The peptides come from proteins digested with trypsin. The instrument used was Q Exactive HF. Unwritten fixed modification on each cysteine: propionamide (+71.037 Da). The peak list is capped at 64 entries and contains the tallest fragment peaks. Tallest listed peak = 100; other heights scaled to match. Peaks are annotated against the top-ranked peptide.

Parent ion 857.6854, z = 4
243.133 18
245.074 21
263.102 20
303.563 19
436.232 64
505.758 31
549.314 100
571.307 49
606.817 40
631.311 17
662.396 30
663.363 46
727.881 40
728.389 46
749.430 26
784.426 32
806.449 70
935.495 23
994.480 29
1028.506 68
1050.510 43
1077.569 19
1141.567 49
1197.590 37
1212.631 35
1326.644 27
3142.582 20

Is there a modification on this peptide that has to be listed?
None.

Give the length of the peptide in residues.
Residue count: 31.

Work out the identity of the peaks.
436.232 [y3 +FNR], 549.314 [y4 +I], 662.396 [y5 +I], 749.430 [y6 +S], 806.449 [y7 +G], 935.495 [y8 +E], 1050.510 [y9 +D], 1197.590 [y10 +F], 1326.644 [y11 +E], 1028.506 [b10], 571.307 [b11^2+ +I], 1212.631 [b12 +A], 606.817 [b12^2+], 663.363 [b13^2+ +L], 727.881 [b14^2+ +E], 784.426 [b15^2+ +L], 505.758 [b10-18^2+], 243.133 [internal LE], 245.074 [internal DE], 263.102 [internal FD], 728.389 [b14^2+ M+1]

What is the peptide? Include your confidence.
RPPTFGDASVIALELLNSGYEFDEGSIIFNR (99%)